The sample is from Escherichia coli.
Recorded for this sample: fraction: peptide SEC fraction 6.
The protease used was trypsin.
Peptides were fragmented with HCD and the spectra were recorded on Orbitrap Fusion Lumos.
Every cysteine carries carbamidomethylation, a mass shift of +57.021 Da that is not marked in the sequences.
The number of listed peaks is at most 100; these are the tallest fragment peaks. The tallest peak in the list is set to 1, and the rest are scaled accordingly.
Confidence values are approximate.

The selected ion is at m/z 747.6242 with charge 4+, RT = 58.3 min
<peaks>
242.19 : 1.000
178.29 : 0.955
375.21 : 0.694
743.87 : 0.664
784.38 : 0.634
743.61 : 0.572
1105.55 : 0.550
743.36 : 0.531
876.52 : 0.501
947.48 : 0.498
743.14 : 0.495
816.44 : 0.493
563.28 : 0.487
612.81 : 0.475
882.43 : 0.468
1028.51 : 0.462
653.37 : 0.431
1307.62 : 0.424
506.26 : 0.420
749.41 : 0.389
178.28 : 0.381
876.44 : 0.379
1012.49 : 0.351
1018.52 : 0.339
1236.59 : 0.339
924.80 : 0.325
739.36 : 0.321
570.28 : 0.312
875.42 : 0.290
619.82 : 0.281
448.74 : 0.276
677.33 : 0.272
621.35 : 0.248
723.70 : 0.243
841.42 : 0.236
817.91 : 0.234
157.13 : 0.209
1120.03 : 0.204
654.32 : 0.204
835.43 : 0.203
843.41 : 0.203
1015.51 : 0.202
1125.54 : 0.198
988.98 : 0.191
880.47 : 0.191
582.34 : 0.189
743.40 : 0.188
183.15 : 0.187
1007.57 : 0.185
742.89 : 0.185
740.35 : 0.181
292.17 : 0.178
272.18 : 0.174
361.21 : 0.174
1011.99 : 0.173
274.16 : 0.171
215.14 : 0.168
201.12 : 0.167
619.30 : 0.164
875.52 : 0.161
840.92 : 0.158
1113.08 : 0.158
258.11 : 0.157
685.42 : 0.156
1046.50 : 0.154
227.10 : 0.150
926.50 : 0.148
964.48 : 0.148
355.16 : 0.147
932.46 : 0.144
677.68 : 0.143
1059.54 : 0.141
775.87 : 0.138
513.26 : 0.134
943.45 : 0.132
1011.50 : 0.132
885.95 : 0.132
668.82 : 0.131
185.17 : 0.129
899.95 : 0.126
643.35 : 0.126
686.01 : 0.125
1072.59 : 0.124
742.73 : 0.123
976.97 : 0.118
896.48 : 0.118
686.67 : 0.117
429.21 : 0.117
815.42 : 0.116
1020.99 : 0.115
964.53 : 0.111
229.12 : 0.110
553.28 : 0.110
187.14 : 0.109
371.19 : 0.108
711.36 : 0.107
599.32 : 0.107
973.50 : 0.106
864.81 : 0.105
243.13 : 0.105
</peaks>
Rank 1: HRLDVQFDNVEE(me)AIAMSAMYAANHLK
Assignment confidence: 0.85
Also possible: none of these, 0.15
Modified residues: methylation on E12 | Molecular formula: C130H203N37O40S2 | Monoisotopic mass: 2986.4429 Da | Error: +8.3 ppm | Source protein: Pyruvate kinase II (pykA, P21599) | Location: 352-377 | Precursor neutral mass: 2986.468 Da | Order taken from the database: H1-V5, E12-A13, A22-K26
Peak annotations:
201.12 internal LD-CO
229.12 internal LD
242.19 y2-H2O+
375.21 b6++
448.74 b7++
506.26 b8++
553.28 y10++
563.28 b9++
582.34 y5+
612.81 b10++
621.35 b5+
653.37 y6+
654.32 y12++
668.82 b11-NH3++
677.33 b11++
740.35 b12-NH3++
743.36 p-NH3++++
743.61 p-NH3++++ isotope
743.87 p-NH3++++ 2nd isotope
749.41 b6+
775.87 b13-NH3++
784.38 b13++
816.44 y7+
817.91 y15++
840.92 b14++
841.42 b14++ isotope
876.44 b15++
882.43 y16++
896.48 b7+
947.48 y8+
976.97 b17-NH3++
988.98 y18++
1011.50 b8+
1011.99 b18-H2O++
1012.49 b18-H2O++ isotope
1018.52 y9+
1020.99 b18++
1046.50 y19++
1105.55 y10+
1120.03 y20++
1125.54 b9+
1236.59 y11+
1307.62 y12+